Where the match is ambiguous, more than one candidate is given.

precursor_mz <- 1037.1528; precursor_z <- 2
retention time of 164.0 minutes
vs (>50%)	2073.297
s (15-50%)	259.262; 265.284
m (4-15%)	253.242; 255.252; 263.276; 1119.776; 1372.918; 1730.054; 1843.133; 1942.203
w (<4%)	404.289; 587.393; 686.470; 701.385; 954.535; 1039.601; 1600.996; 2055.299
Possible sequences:
#1 (+304.21)-VAIVK(+304.21)PGVPMEIVL: confident
Modifications: a TMTpro tag on the N-terminus and a TMTpro tag on K5; Formula: C85[13C]14H171N17[15N]4O23S; Calculated mass: 2072.2929 Da; Precursor error: -0.9 ppm; Backbone bonds with an ion: 6 of 13; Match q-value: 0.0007; Cleavage: one end was not made by the enzyme
Peak assignments: p at 2073.297 | b13 at 1942.203 | b8 at 1372.918 | b12 at 1843.133 | b11 at 1730.054 | b5 at 1119.776 | y9 at 954.535 | y6 at 701.385 | b10 at 1600.996

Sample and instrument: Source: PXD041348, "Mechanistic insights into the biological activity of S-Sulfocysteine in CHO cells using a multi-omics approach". Species sampled: Cricetulus griseus. Recorded for this sample: run type: fraction series; strain: CHO-K1 GS; material: cells; extract: tryptic peptides, high pH reversed-phase fraction; fraction: fraction 4. Protease used: trypsin. Spectra from timsTOF Pro.